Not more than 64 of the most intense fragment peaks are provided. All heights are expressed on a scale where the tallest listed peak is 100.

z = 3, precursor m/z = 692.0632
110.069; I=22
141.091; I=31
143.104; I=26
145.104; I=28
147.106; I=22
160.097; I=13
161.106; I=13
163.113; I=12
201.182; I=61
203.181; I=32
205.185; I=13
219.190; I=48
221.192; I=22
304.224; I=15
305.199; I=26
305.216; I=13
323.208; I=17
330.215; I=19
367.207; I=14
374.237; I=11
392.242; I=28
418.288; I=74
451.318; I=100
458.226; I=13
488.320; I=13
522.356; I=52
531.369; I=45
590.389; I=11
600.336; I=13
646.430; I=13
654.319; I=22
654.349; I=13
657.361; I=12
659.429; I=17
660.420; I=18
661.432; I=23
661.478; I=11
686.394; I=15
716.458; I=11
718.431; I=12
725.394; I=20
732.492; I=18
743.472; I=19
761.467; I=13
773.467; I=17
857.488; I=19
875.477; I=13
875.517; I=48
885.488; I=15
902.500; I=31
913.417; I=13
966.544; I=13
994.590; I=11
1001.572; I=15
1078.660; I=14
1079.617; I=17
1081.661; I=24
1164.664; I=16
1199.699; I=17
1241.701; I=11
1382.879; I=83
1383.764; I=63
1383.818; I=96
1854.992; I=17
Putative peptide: (+304.21)-LLETNPTVENHAK(+304.21) 0.99
Formula: C77[13C]14H152N24[15N]2O28; Precursor error: -0.1 ppm; Explained intensity: 23%; Backbone bonds with an ion: 9 of 12; Measured neutral mass: 2073.168 Da
Fragment assignments: 451.318 -> y1, 522.356 -> y2, 330.215 -> y3++, 773.467 -> y4, 902.500 -> y5, 1001.572 -> y6, 600.336 -> y8++, 657.361 -> y9++, 660.420 -> b3, 761.467 -> b4, 875.517 -> b5, 686.394 -> precursor-NH3+++, 458.226 -> LETN internal

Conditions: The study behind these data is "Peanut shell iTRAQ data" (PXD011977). Origin (species): Arachis hypogaea. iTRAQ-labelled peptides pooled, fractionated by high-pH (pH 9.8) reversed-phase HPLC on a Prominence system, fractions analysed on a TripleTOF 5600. Conditions of this sample: run type: fraction series; material: shell; extract: high-pH reversed-phase peptide fraction; itraq channels: mixed treatment conditions. The digest was prepared with trypsin. These spectra were measured on TripleTOF 5600.